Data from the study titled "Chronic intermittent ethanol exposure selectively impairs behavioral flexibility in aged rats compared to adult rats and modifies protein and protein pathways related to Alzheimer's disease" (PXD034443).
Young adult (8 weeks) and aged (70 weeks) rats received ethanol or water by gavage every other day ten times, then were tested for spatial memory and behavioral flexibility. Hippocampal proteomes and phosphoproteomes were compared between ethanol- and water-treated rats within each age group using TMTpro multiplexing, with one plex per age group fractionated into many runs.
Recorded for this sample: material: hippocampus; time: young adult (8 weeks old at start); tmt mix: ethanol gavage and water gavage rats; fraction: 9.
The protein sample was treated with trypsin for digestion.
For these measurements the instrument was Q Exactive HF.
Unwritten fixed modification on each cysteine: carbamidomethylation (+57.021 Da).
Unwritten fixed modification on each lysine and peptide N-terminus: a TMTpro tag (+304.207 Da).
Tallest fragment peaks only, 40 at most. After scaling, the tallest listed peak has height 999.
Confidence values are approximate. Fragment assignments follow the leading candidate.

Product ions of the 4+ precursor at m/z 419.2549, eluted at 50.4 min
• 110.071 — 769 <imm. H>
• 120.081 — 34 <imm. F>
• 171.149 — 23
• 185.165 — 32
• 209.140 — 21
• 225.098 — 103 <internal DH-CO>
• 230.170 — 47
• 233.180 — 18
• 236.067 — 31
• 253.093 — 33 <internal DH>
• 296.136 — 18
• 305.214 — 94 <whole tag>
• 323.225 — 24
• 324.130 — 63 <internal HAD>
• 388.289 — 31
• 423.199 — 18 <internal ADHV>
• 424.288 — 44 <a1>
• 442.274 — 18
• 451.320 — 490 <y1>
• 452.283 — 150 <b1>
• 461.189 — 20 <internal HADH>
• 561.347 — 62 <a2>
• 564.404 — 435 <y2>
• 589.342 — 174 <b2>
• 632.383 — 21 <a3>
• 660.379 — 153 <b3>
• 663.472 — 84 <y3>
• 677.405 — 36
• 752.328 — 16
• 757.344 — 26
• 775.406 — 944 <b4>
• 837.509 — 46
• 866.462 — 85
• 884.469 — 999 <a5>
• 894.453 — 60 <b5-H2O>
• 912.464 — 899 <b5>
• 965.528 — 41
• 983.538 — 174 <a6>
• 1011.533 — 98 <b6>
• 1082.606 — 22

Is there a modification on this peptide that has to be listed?
No modification to report.

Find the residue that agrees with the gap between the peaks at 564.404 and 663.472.
The gap comes to 99.068. The residue that fits is valine (V), residue mass 99.068.

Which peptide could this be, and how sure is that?
1. FHADHVVLK (confidence 0.99)

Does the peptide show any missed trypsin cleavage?
None present.